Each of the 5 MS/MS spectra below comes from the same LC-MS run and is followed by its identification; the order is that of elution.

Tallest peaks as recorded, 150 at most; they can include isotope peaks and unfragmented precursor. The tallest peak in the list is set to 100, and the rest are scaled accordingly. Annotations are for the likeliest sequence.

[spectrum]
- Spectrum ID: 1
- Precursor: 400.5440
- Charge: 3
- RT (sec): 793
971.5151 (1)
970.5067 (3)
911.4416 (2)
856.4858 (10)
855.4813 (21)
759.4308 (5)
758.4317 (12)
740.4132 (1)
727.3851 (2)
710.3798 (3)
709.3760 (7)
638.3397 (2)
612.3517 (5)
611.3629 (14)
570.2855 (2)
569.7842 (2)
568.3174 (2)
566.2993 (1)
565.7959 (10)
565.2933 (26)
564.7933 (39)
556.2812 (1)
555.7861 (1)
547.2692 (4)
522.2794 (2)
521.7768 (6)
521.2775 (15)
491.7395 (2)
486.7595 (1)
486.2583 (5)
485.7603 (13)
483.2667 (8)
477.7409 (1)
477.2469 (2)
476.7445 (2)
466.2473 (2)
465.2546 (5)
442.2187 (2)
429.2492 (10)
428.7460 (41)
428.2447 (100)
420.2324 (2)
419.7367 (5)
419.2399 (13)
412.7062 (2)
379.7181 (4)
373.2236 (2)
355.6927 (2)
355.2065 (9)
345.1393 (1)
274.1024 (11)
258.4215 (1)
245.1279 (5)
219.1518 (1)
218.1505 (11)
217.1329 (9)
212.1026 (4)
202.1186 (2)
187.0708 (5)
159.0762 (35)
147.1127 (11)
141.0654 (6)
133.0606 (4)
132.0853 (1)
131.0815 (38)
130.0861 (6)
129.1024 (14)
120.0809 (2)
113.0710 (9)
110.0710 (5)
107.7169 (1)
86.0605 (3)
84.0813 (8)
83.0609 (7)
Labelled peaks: 147.1127 y1, 218.1505 y2, 355.2065 y3, 483.2667 y4, 611.3629 y5, 758.4317 y6, 379.7181 y6(2+), 855.4813 y7, 428.2447 y7(2+), 970.5067 y8, 485.7603 y8(2+), 521.2775 y9(2+), 564.7933 y10(2+), 159.0762 b2, 345.1393 b4, 491.7395 b9(2+), 129.1024 y1-18, 130.0861 y1-17, 465.2546 y4-18, 477.2469 y8-17(2+), 555.7861 y10-18(2+), 556.2812 y10-17(2+), 141.0654 b2-18, 212.1026 b3-18, 131.0815 a2, 202.1186 a3, 187.0708 int. AD, 217.1329 int. PF-28, 245.1279 int. PF, 274.1024 int. SAD, 373.2236 int. PFK, 638.3397 int. PFKQH, 709.3760 int. PFKQHA, 84.0813 immonium K-17, 110.0710 immonium H, 120.0809 immonium F, 132.0853 a2 M+1, 219.1518 y2 M+1, 428.7460 y7(2+) M+1, 429.2492 y7(2+) M+2, 486.2583 y8(2+) M+1, 486.7595 y8(2+) M+2, 521.7768 y9(2+) M+1, 522.2794 y9(2+) M+2, 565.2933 y10(2+) M+1, 565.7959 y10(2+) M+2, 566.2993 y10(2+) M+3, 710.3798 int. PFKQHA M+1, 759.4308 y6 M+1, 856.4858 y7 M+1, 971.5151 y8 M+1
Candidates:
1. ASADPFKQHAK (firm)
Modifications: none; Chemical formula: C53H82N16O16; Mass error: +0.6 ppm; Source protein: Apolipophorins (100120378, A0A7M7G5E8); Observed mass: 1198.610 Da; Stretches of unproven order: none

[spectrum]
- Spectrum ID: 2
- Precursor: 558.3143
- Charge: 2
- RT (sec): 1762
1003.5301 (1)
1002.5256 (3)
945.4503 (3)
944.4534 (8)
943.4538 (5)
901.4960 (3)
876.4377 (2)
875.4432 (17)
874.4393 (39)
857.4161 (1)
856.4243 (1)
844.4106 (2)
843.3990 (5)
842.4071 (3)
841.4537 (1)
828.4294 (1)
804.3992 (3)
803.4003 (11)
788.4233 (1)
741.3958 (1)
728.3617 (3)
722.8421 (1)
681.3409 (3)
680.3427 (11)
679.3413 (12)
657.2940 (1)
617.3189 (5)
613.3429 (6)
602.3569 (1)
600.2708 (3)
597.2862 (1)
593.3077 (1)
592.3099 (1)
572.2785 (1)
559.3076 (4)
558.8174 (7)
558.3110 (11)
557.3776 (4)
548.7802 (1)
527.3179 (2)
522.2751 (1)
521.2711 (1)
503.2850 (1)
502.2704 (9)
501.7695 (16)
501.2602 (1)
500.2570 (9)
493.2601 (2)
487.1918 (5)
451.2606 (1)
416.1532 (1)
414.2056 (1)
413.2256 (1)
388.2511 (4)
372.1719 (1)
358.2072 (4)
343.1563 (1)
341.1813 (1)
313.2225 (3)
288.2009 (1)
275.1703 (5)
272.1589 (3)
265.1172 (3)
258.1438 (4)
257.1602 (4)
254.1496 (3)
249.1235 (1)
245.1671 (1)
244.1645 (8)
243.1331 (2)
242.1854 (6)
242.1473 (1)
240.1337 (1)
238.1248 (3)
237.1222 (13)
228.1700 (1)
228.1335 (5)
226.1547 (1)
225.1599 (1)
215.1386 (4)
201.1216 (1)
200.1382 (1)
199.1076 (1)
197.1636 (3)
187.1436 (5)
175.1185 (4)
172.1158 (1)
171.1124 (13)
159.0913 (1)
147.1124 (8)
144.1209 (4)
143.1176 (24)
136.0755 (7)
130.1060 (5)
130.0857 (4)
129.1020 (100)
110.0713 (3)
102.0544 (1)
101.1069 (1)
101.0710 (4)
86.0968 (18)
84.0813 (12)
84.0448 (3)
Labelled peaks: 147.1124 y1, 275.1703 y2, 388.2511 y3, 503.2850 y4, 617.3189 y5, 803.4003 y6, 874.4393 y7, 1002.5256 y8, 501.7695 y8(2+), 242.1854 b2, 313.2225 b3, 613.3429 b5, 841.4537 b7, 129.1020 y1-18, 130.0857 y1-17, 257.1602 y2-18, 258.1438 y2-17, 856.4243 y7-18, 857.4161 y7-17, 493.2601 y8-17(2+), 225.1599 b2-17, 558.3110 prec(2+), 416.1532 int. WND, 487.1918 int. AWND, 500.2570 int. KAWN, 84.0448 immonium Q-17, 84.0813 immonium K-17, 86.0968 immonium L/I, 101.0710 immonium Q, 101.1069 immonium K, 159.0913 immonium W, 130.1060 y1-18 M+1, 501.2602 int. KAWN M+1, 502.2704 y8(2+) M+1, 558.8174 prec(2+) M+1, 804.3992 y6 M+1, 875.4432 y7 M+1, 1003.5301 y8 M+1
Candidates:
1. IKAWNDIQK (firm)
Modifications: none; Chemical formula: C51H82N14O14; Mass error: +0.5 ppm; Source protein: Large ribosomal subunit protein uL4 C-terminal domain-containing protein (100114585, A0A7M7G9F4); Observed mass: 1114.614 Da; Stretches of unproven order: none
Likely interfering peptide: AVTYSAYNPK (2+, m/z 557.28): 171.1124 b2, 244.1645 y2, 272.1589 b3, 358.2072 y3, 521.2711 y4, 592.3099 y5, 679.3413 y6, 943.4538 y8

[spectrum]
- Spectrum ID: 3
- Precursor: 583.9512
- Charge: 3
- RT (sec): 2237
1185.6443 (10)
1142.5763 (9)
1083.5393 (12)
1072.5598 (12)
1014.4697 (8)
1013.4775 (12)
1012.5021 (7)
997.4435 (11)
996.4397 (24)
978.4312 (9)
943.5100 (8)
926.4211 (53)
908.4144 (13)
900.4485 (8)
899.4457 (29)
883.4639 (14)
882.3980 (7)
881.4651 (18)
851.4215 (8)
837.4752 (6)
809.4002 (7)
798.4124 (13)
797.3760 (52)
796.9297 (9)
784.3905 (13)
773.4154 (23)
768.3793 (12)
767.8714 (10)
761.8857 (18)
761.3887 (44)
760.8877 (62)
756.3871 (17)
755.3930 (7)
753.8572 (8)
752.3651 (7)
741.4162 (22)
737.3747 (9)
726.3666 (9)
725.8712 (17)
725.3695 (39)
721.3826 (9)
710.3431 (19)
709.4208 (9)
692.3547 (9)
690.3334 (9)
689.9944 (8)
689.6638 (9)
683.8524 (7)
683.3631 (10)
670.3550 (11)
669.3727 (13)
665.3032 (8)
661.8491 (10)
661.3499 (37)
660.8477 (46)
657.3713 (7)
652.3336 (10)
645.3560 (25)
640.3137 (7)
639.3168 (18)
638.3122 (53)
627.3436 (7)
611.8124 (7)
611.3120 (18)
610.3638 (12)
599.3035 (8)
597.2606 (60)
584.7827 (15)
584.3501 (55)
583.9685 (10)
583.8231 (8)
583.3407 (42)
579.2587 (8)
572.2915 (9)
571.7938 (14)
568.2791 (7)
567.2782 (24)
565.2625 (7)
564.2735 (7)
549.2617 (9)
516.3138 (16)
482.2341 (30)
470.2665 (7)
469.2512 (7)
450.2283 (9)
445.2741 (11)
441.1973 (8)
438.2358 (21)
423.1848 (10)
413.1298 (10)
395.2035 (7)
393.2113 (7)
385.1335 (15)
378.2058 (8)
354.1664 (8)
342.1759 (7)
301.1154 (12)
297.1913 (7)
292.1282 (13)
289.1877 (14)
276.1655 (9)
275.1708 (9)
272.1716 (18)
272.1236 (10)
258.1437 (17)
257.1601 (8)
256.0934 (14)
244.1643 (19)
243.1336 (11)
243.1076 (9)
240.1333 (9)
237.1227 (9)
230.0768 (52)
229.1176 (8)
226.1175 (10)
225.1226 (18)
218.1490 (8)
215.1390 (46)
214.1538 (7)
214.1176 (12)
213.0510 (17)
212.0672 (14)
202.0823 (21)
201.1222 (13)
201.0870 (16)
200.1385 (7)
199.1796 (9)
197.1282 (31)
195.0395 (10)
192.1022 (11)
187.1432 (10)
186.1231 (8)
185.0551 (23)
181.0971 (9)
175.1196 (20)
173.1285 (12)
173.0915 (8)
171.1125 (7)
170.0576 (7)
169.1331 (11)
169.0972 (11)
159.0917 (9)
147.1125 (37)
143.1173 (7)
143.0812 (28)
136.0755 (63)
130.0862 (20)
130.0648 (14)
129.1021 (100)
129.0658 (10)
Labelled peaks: 147.1125 y1, 275.1708 y2, 438.2358 y3, 567.2782 y4, 638.3122 y5, 737.3747 y6, 851.4215 y7, 611.3120 y10(2+), 660.8477 y11(2+), 725.3695 y12(2+), 760.8877 y13(2+), 230.0768 b2, 301.1154 b3, 784.3905 b7, 1013.4775 b9, 129.1021 y1-18, 130.0862 y1-17, 257.1601 y2-18, 258.1437 y2-17, 549.2617 y4-18, 652.3336 y11-17(2+), 752.3651 y13-17(2+), 809.4002 y14-17(2+), 212.0672 b2-18, 213.0510 b2-17, 413.1298 b4-17, 882.3980 b8-17, 996.4397 b9-17, 202.0823 a2, 136.0755 immonium Y, 568.2791 y4 M+1, 611.8124 y10(2+) M+1, 639.3168 y5 M+1, 661.3499 y11(2+) M+1, 661.8491 y11(2+) M+2, 725.8712 y12(2+) M+1, 726.3666 y12(2+) M+2, 761.3887 y13(2+) M+1, 761.8857 y13(2+) M+2, 997.4435 b9-17 M+1
Candidates:
1. DNAEVRVDNVAEYQK (firm)
Modifications: none; Chemical formula: C73H116N22O28; Mass error: -0.7 ppm; Source protein: T-complex protein 1 subunit eta (A0A7M6UCQ1); Observed mass: 1748.832 Da; Stretches of unproven order: D1-N2, R6-V7

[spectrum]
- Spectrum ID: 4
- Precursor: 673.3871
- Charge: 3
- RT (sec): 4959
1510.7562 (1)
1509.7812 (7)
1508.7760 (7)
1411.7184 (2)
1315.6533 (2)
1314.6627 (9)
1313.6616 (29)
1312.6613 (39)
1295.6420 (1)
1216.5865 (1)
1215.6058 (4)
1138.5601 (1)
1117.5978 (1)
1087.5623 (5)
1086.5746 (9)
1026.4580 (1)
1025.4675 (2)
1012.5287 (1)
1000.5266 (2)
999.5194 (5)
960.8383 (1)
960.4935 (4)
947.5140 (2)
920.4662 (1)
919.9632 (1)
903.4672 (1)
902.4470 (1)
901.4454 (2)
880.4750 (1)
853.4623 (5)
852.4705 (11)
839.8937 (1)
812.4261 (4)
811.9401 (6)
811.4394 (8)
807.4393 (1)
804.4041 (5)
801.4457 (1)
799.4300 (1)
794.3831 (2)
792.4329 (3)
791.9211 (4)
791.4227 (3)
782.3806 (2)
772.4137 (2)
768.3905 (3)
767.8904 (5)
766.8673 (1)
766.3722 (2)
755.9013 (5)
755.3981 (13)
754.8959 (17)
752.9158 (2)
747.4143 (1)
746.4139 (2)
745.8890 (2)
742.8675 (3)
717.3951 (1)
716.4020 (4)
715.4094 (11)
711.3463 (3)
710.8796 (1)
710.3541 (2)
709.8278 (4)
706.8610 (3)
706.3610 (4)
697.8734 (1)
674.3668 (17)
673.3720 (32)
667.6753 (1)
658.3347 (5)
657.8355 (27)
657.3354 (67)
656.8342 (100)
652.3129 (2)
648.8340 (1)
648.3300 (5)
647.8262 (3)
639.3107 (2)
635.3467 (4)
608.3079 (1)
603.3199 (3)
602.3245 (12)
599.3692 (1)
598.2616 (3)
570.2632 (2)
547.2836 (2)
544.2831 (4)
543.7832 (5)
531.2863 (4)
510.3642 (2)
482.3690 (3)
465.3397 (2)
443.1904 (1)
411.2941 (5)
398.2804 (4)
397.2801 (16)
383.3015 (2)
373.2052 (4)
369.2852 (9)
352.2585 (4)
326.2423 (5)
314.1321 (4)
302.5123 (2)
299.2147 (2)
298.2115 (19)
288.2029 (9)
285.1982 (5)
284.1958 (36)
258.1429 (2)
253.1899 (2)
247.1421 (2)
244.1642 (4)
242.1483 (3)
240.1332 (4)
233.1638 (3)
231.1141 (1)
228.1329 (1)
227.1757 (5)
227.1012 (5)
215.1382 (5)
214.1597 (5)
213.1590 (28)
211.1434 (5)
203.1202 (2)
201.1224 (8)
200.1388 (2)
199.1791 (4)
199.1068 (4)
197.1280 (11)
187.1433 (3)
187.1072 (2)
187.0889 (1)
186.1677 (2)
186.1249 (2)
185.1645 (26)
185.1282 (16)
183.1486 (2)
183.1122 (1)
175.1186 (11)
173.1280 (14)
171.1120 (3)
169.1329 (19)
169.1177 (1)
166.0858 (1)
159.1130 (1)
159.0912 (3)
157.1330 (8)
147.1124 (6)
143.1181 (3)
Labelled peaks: 175.1186 y1, 288.2029 y2, 531.2863 y4, 602.3245 y5, 715.4094 y6, 852.4705 y7, 1086.5746 y9, 543.7832 y9(2+), 1215.6058 y10, 608.3079 y10(2+), 1312.6613 y11, 656.8342 y11(2+), 1411.7184 y12, 706.3610 y12(2+), 1508.7760 y13, 754.8959 y13(2+), 811.4394 y14(2+), 213.1590 b2, 284.1958 b3, 397.2801 b4, 510.3642 b5, 801.4457 b15(2+), 1295.6420 y11-17, 647.8262 y11-18(2+), 745.8890 y13-18(2+), 185.1645 a2, 369.2852 a4, 482.3690 a5, 157.1330 int. LA-28, 169.1329 int. PV-28, 183.1486 int. LP-28, 185.1282 int. LA, 197.1280 int. PV, 199.1068 int. PE-28, 199.1791 int. LL-28, 211.1434 int. LP, 227.1012 int. PE, 227.1757 int. LL, 298.2115 int. LAL, 314.1321 int. PES, 411.2941 int. LALL, 598.2616 int. PESFH, 711.3463 int. PESFHL, 186.1677 a2 M+1, 214.1597 b2 M+1, 285.1982 b3 M+1, 299.2147 int. LAL M+1, 398.2804 b4 M+1, 544.2831 y9(2+) M+1, 648.3300 y11-18(2+) M+1, 648.8340 y11-18(2+) M+2, 657.3354 y11(2+) M+1, 657.8355 y11(2+) M+2, 658.3347 y11(2+) M+3, 706.8610 y12(2+) M+1, 755.3981 y13(2+) M+1, 755.9013 y13(2+) M+2, 811.9401 y14(2+) M+1, 1313.6616 y11 M+1, 1314.6627 y11 M+2, 1509.7812 y13 M+1
Candidates:
1. VLALLPVPESFHLANELR (firm)
Modifications: none; Chemical formula: C94H152N24O25; Mass error: +1.7 ppm; Source protein: Ribosome assembly protein 1 (A0A7M7TCD5); Observed mass: 2017.139 Da; Stretches of unproven order: V1-L2, S10-F11

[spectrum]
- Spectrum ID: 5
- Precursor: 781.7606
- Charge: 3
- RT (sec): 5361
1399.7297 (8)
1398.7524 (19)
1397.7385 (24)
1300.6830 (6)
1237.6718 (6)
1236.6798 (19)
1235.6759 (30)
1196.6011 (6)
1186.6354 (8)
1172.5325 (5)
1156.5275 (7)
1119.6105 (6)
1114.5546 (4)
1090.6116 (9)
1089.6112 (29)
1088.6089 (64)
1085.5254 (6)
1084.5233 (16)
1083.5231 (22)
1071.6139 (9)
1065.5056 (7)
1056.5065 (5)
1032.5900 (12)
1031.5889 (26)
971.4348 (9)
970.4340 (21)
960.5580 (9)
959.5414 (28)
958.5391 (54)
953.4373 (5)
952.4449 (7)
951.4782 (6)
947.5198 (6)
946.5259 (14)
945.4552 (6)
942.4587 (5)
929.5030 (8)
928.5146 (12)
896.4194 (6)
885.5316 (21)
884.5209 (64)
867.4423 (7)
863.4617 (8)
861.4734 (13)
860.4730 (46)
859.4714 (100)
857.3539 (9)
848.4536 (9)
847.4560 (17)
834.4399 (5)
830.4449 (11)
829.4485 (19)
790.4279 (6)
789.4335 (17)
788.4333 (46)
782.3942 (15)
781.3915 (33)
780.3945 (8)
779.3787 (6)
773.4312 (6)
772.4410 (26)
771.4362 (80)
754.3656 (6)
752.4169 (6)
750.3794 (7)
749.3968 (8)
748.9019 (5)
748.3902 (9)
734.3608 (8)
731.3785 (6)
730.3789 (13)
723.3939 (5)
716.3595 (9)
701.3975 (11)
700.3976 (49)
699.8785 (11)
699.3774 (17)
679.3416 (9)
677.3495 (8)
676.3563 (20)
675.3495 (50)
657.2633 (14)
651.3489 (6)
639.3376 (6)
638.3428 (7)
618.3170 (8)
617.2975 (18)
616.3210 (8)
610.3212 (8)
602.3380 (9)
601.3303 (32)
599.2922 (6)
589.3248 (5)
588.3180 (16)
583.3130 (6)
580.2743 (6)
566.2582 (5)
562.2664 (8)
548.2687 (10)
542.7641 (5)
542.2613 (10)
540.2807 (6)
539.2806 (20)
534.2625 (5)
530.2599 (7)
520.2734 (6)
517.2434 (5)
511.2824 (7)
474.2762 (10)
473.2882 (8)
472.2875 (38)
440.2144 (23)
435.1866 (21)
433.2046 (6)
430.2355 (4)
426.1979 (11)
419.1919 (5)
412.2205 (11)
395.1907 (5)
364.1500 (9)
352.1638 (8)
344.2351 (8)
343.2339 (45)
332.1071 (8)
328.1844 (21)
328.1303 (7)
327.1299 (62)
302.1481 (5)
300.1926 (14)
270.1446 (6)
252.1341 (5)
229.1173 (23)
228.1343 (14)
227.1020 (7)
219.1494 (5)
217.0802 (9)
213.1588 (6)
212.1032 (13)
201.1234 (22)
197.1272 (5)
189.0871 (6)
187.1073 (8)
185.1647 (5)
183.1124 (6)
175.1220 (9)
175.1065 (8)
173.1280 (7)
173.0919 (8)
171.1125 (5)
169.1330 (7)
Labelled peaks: 343.2339 y3, 474.2762 y4, 588.3180 y5, 675.3495 y6, 788.4333 y7, 859.4714 y8, 430.2355 y8(2+), 958.5391 y9, 1071.6139 y10, 1300.6830 y12, 1397.7385 y13, 699.3774 y13(2+), 173.0919 b2, 435.1866 b4, 548.2687 b5, 748.3902 b7, 847.4560 b8, 946.5259 b9, 302.1481 b3-18, 530.2599 b5-18, 617.2975 b6-18, 730.3789 b7-18, 829.4485 b8-18, 928.5146 b9-18, 520.2734 a5, 300.1926 int. SLV, 327.1299 int. PND, 328.1844 int. DLV, 364.1500 int. TFD, 426.1979 int. VPND, 440.2144 int. PNDL, 539.2806 int. PNDLV, 610.3212 int. PNDLVA, 328.1303 int. PND M+1, 344.2351 y3 M+1, 540.2807 int. PNDLV M+1, 589.3248 y5 M+1, 676.3563 y6 M+1, 699.8785 y13(2+) M+1, 731.3785 b7-18 M+1, 749.3968 b7 M+1, 789.4335 y7 M+1, 830.4449 b8-18 M+1, 848.4536 b8 M+1, 860.4730 y8 M+1, 861.4734 y8 M+2, 959.5414 y9 M+1, 1398.7524 y13 M+1
Candidates:
1. ATFDISLVVPNDLVALSNMPVK (firm)
Modifications: none; Chemical formula: C106H175N25O32S; Mass error: +1.9 ppm; Observed mass: 2342.260 Da; Stretches of unproven order: A1-T2, F3-D4, S6-L7, N11-D12, P20-K22

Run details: Sample organism: Nasonia vitripennis. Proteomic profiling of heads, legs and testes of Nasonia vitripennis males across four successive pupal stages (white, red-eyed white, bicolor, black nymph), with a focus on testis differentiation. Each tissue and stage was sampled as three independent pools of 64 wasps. The protein sample was treated with trypsin for digestion. Acquisition instrument: Q Exactive HF.